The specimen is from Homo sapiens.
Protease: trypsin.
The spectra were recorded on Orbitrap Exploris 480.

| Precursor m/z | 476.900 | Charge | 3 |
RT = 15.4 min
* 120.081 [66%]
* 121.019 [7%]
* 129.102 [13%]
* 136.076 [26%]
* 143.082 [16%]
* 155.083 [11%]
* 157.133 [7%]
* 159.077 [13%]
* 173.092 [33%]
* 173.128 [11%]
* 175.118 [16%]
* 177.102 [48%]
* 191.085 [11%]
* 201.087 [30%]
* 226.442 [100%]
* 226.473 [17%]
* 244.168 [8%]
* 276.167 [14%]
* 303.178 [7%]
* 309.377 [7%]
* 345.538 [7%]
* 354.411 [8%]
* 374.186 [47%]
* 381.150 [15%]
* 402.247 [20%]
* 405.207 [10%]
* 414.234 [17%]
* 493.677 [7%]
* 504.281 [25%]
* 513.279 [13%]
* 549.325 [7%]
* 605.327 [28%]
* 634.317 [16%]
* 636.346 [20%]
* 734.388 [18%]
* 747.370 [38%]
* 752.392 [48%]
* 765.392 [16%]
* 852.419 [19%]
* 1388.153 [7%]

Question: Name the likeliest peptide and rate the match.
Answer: AHGDPVSESFVQR (near certain, 99%)

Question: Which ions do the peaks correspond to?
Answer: 175.118: y(1); 303.178: y(2); 402.247: y(3); 549.325: y(4); 636.346: y(5); 765.392: y(6); 852.419: y(7); 381.150: b(4); 747.370: y(6)-H2O; 374.186: y(6)-H2O²⁺; 120.081: imm. F

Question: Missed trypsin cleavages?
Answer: No site was missed.

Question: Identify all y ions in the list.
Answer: y1, y2, y3, y4, y5, y6 and y7.

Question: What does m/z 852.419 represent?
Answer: The signal at m/z 852.419 is annotated y(7): the last 7 residues (SESFVQR), charge 1+.